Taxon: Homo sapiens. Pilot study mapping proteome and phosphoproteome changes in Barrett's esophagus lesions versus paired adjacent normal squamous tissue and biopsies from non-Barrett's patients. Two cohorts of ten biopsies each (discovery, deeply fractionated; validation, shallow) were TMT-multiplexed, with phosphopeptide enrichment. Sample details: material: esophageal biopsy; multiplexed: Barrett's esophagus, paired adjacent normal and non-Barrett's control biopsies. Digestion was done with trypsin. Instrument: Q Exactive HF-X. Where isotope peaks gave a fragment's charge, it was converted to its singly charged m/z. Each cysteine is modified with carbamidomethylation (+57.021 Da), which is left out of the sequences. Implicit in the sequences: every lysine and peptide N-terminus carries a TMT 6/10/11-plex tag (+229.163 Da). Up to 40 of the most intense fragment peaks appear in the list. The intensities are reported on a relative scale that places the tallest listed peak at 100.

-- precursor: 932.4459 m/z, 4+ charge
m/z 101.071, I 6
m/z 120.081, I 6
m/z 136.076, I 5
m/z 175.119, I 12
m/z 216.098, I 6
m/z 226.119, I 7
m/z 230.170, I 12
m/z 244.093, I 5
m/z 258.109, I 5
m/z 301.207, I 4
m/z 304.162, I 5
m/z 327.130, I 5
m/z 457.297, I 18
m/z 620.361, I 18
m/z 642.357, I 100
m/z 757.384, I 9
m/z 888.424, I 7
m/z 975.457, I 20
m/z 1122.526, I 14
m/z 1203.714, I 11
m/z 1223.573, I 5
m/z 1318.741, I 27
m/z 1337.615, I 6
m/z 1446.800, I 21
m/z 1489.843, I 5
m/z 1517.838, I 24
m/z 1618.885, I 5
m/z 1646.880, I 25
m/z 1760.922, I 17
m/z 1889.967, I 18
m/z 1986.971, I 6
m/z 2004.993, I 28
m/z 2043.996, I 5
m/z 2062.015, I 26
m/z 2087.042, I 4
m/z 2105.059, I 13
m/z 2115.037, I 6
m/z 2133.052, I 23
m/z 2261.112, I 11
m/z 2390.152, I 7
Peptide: AGVYPEKDQAENEDGAQENTFSMDPQLER (prob. 0.99)
Molecular formula: C152[13C]8H246N40[15N]2O58S
Monoisotopic mass: 3725.7521 Da
Error: +0.6 ppm
Explained intensity: 98%
Backbone bonds with an ion: 23 of 28
Protein: Dynamin-2 (DNM2, P50570)
Position in protein: 623-651
Precursor neutral mass: 3725.754 Da
Peaks accounted for:
* 101.071 = immonium Q
* 120.081 = immonium F
* 136.076 = immonium Y
* 175.119 = y(1)
* 216.098 = internal-NT
* 226.119 = internal-PQ
* 230.170 = whole tag
* 244.093 = internal-DQ
* 258.109 = internal-QE
* 301.207 = b(1)
* 304.162 = y(2)
* 457.297 = b(3)
* 620.361 = b(4)
* 642.357 = y(5)
* 757.384 = y(6)
* 888.424 = y(7)
* 975.457 = y(8)
* 1122.526 = y(9)
* 1203.714 = b(7)
* 1223.573 = y(10)
* 1318.741 = b(8)
* 1337.615 = y(11)
* 1446.800 = b(9)
* 1489.843 = a(10)
* 1517.838 = b(10)
* 1618.885 = a(11)
* 1646.880 = b(11)
* 1760.922 = b(12)
* 1889.967 = b(13)
* 1986.971 = b(14)-H2O
* 2004.993 = b(14)
* 2043.996 = b(15)-H2O
* 2062.015 = b(15)
* 2105.059 = a(16)
* 2115.037 = b(16)-H2O
* 2133.052 = b(16)
* 2261.112 = b(17)
* 2390.152 = b(18)